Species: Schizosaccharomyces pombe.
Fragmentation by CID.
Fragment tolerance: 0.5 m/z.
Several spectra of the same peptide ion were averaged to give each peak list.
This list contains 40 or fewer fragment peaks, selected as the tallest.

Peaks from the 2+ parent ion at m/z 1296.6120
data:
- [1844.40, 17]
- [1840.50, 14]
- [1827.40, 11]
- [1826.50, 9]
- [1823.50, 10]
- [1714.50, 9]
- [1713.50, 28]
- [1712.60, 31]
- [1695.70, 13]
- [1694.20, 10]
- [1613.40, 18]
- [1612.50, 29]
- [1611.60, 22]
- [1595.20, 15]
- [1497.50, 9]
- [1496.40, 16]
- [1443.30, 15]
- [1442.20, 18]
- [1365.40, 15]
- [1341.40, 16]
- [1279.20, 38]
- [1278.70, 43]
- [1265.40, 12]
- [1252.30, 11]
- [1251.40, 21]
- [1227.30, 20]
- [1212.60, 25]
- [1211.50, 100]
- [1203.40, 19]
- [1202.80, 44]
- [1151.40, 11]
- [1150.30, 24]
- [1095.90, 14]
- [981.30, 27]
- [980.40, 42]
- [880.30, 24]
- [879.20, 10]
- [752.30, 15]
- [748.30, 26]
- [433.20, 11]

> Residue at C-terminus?
Arginine, symbol R.

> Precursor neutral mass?
2591.209 Da, calculated as (m/z − 1.00728) × 2.

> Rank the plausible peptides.
#1 AVPEELLQTDMNTGLTMSEVEER (very high)

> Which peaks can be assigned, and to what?
433.20 y3, 748.30 y6, 752.30 b7, 879.20 y7, 880.30 b8, 980.40 y8, 1150.30 y10, 1151.40 y10 13C, 1211.50 y21^2, 1227.30 b11, 1251.40 y11, 1252.30 y11 13C, 1341.40 b12, 1365.40 y12, 1496.40 y13, 1497.50 y13 13C, 1611.60 y14, 1612.50 b15, 1613.40 b15 13C, 1695.70 b16-H2O, 1712.60 y15, 1823.50 y16-NH3, 1826.50 b17-H2O, 1827.40 b17-H2O 13C, 1840.50 y16